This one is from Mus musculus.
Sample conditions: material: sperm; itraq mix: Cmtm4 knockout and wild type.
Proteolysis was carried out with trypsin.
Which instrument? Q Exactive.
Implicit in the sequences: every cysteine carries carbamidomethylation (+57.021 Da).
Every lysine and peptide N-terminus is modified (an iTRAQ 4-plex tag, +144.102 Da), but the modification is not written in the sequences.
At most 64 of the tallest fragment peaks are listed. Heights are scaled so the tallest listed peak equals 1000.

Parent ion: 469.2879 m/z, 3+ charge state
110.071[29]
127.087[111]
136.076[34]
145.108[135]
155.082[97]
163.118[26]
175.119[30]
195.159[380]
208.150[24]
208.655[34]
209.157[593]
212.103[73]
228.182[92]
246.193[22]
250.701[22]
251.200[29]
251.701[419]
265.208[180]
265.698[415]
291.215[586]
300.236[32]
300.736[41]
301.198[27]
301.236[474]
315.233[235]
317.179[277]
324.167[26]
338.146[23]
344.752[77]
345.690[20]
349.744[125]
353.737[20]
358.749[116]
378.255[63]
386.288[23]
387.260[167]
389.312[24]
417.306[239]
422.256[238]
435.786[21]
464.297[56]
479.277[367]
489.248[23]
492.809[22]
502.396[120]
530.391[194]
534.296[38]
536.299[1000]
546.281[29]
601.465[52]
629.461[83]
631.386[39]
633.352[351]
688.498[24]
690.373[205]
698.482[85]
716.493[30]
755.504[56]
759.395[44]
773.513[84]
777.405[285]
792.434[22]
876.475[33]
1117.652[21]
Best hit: KIVSGPGGMK
Posterior probability: 99%
Formula: C54[13C]9H112N15[15N]3O15S; Mass error: -4.9 ppm; Intensity explained: 75%; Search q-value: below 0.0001; Species: Mus musculus
Peak labels: y1+ +K at 291.215 | y2+ +M at 422.256 | y3+ +G at 479.277 | y4+ +G at 536.299 | y5+ +P at 633.352 | y5++ at 317.179 | y6+ +G at 690.373 | y6++ at 345.690 | y7+ +S at 777.405 | y8+ +V at 876.475 | b1+ +K at 417.306 | b1++ at 209.157 | b2+ +I at 530.391 | b2++ at 265.698 | b3+ +V at 629.461 | b3++ at 315.233 | b4+ +S at 716.493 | b4++ at 358.749 | b5+ +G at 773.513 | b5++ at 387.260 | b6++ +P at 435.786 | b7++ +G at 464.297 | b8++ +G at 492.809 | y7-H2O+ at 759.395 | b4-H2O+ at 698.482 | b4-H2O++ at 349.744 | b5-H2O+ at 755.504 | b5-H2O++ at 378.255 | a1+ at 389.312 | a2+ at 502.396 | a3+ at 601.465 | a4+ at 688.498 | internal GP-CO at 127.087 | internal GP at 155.082 | internal GPG at 212.103 | intact tag at 145.108